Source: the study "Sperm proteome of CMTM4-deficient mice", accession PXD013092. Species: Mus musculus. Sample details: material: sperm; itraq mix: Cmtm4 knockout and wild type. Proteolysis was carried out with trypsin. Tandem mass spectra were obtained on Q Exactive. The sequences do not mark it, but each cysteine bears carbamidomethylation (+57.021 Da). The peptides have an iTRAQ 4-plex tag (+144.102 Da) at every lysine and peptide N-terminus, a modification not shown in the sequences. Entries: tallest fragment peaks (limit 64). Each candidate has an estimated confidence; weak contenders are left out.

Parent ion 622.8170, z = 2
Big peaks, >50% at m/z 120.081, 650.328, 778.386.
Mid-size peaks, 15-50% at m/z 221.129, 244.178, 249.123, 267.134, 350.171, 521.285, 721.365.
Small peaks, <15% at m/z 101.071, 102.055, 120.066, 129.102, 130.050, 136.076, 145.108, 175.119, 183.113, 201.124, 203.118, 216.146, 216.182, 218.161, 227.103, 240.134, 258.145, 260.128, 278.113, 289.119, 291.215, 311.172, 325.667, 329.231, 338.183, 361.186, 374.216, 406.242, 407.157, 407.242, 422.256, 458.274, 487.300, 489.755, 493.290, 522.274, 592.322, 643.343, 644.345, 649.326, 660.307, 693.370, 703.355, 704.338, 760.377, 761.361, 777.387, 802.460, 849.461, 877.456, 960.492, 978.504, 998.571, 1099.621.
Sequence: VYNEAGVTFT
Conf.: 0.99
Runners-up: n/a
Modified residues: only the fixed ones | Calculated monoisotopic mass: 1243.6207 Da | Bonds covered: 9 of 9 | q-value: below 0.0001 | Protein: Glutamate dehydrogenase 1, mitochondrial (Glud1, P26443) | Residues: 549-558 | Protein's organism: Mus musculus | Neutral mass: 1243.619 Da | Residues whose order the peaks leave open: none
Fragment matches: 778.39 is b6 | 120.08 is immonium F | 650.33 is b4 | 721.37 is b5 | 249.12 is y2-H2O | 521.29 is b3 | 267.13 is y2 | 244.18 is b1 | 350.17 is y3-H2O | 960.49 is b8-H2O | 145.11 is tag ion | 240.13 is int GVT-H2O | 407.24 is b2 | 877.46 is b7 | 849.46 is a7 | 216.18 is a1 | 760.38 is b6-H2O | 761.36 is b6-NH3 | 120.07 is y1 | 136.08 is immonium Y | 258.15 is int GVT | 201.12 is int VT | 183.11 is int VT-H2O | 493.29 is a3 | 693.37 is a5 | 704.34 is b5-NH3 | 278.11 is int YN | 102.06 is y1-H2O | 703.36 is b5-H2O | 978.50 is b8 | 407.16 is int YNE